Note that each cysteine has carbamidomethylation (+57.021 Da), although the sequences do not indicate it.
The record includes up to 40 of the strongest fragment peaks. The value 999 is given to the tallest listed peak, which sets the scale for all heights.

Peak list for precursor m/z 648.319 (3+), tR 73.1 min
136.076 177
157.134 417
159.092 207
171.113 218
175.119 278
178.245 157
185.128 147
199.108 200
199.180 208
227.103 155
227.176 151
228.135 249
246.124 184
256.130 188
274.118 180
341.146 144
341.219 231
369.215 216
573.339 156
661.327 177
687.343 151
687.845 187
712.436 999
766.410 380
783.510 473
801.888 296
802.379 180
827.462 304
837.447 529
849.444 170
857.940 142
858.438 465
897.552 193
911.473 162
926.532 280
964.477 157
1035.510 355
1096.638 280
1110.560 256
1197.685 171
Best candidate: INITMEAMQHLGNN(deam)TVR (prob. 0.35); alternatively INITMEAMQHLGN(deam)NTVR (prob. 0.25)
The fragments leave the site open.
Observed mass: 1941.935 Da
Labelled peaks (top candidate):
175.119	y1
228.135	b2
341.219	b3
661.327	y6
911.473	y8

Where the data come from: Sample: Moorella thermoacetica ATCC 39073. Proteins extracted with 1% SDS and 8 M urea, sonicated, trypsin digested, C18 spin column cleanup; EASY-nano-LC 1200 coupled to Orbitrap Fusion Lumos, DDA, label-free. Sample details: strain: ATCC 39073. Enzyme used for proteolysis: trypsin. Fragmentation was carried out by HCD, with Orbitrap Fusion Lumos as the instrument.